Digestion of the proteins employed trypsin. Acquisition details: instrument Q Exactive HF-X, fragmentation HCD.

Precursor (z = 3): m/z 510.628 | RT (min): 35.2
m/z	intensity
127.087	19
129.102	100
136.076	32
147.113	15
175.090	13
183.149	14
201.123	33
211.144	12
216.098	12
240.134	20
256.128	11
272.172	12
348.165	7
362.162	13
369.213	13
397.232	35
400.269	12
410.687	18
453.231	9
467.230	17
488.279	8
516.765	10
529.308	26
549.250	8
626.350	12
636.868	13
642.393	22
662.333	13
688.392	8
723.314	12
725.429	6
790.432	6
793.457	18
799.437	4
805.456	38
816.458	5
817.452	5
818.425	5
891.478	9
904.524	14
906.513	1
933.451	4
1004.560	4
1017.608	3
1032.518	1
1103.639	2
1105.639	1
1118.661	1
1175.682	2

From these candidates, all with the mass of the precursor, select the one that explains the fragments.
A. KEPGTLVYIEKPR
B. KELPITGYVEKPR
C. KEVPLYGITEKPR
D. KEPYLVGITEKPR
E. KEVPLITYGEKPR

Choose A, KEPGTLVYIEKPR.

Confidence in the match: secure, 99%
Annotated peaks: 136.08 is Y immonium | 240.13 is b_2-H2O | 256.13 is internal-PGT | 272.17 is y_2 | 369.21 is internal-PGTL | 400.27 is y_3 | 529.31 is y_4 | 626.35 is b_6 | 636.87 is y_11++ | 642.39 is y_5 | 805.46 is y_6 | 904.52 is y_7 | 1017.61 is y_8 | 1118.66 is y_9 | 1175.68 is y_10
Probably co-isolated: GGREHGEPLVITKIEEGSK, charge 4, m/z 509.77; its peaks: 147.11 is y_1 | 549.25 is y_5 | 662.33 is y_6 | 723.31 is b_7 | 790.43 is y_7 | 891.48 is y_8 | 933.45 is b_9 | 1004.56 is y_9 | 1032.52 is b_10